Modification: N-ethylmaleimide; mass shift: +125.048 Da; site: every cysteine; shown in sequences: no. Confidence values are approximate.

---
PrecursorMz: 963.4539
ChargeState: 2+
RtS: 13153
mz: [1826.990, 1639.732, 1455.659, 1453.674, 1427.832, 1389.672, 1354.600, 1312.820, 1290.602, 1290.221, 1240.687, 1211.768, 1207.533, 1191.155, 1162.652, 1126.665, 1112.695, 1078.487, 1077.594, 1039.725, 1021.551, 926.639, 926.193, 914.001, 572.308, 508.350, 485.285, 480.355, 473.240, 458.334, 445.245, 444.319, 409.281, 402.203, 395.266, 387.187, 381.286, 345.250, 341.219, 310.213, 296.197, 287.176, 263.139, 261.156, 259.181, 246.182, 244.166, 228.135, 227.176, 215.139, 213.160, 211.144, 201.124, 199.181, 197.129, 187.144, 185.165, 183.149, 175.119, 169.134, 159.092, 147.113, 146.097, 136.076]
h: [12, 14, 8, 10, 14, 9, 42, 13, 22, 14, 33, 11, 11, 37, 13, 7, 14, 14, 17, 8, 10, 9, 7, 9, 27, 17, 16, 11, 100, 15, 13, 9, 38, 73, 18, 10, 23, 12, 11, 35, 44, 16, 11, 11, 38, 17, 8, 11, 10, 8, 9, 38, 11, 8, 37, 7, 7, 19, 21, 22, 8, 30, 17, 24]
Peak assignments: b4 (473.240), b3 (402.203), y10 (1354.600), a2 (259.181), y1 (147.113), b5 (572.308), b10 (1290.602), b2 (287.176), y8 (1078.487), y13 (1639.732), a4 (445.245), y9 (1207.533), y2 (261.156), y11 (1453.674), y11-CH4SO (1389.672)
Top candidate: [+26.0157]-IFDAVFECTLDM[+15.9949]INK (85%)
PTMs: an acetaldehyde adduct on the N-terminus and oxidation on M12
Matched intensity: 35%
Neutral mass: 1924.893 Da
Order not fixed by the main ion series: I1-F2, C8-L10, D11-I13

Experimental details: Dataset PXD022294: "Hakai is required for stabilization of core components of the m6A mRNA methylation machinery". Material from Drosophila melanogaster was analysed. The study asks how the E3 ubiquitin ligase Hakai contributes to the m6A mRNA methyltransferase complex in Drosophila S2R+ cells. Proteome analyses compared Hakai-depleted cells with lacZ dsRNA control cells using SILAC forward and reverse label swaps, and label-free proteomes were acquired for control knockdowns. Experimental condition: strain: S2R+; material: cells; genotype: control knockdown (lacZ dsRNA). Proteolytic enzyme: trypsin. The instrument in this experiment was Q Exactive Plus; ions were fragmented by HCD.